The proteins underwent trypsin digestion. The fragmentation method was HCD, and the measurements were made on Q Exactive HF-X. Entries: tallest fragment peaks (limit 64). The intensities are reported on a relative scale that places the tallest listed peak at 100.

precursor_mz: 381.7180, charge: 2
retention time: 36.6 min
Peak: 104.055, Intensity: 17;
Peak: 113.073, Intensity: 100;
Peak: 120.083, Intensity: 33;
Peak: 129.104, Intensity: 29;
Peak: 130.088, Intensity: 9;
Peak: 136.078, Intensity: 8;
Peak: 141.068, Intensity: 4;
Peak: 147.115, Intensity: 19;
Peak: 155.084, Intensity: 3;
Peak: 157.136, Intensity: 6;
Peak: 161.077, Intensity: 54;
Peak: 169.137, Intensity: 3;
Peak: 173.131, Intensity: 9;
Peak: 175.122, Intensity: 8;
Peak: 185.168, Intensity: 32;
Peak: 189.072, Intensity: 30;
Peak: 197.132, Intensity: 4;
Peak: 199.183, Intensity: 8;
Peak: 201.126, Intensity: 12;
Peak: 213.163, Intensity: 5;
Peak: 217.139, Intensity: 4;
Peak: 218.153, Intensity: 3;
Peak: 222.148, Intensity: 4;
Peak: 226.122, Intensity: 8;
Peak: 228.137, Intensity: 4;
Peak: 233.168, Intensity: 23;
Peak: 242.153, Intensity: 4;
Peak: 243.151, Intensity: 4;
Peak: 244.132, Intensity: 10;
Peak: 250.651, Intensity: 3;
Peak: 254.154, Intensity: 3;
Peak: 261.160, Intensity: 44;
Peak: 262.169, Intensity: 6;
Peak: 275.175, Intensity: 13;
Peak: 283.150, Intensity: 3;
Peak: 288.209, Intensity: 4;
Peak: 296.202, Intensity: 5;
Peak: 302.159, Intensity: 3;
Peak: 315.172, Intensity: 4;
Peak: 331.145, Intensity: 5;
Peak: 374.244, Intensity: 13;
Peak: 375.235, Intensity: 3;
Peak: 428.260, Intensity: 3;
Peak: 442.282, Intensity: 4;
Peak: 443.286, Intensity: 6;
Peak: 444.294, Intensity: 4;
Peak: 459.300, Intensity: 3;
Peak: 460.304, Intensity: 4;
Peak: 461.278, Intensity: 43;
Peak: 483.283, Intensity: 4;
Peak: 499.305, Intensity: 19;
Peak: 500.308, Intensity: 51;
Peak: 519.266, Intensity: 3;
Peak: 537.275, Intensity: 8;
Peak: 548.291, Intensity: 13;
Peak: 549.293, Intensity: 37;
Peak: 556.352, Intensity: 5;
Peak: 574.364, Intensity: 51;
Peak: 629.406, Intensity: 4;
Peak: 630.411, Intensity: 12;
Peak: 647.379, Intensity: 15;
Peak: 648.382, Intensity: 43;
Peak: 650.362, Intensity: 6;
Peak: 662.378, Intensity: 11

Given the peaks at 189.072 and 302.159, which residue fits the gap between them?
The spacing of 113.087 matches leucine or isoleucine (L/I), whose residue mass is 113.084.

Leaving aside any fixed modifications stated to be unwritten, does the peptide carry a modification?
No, none to report.

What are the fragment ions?
104.055 imm(M), 129.104 y1-H2O, 130.088 y1-NH3, 147.115 y1, 161.077 a2, 189.072 b2, 243.151 y2-H2O, 244.132 y2-NH3, 261.160 y2, 302.159 b3, 315.172 internal-SIN, 374.244 y3, 428.260 internal-LSIN, 461.278 y4, 556.352 y5-H2O, 574.364 y5

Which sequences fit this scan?
GMLSINK
Posterior probability: 99%

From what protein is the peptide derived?
Cytochrome ubiquinol oxidase subunit I (CKN69_00725, A0A2R7ZY98, Carnobacterium divergens), residues 305 to 311 (other genes whose proteins hold it: 1).

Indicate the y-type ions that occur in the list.
y1, y2, y3, y4 and y5.

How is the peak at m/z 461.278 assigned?
m/z 461.278 is due to y4, that is, the last 4 residues (SINK), charge 1+.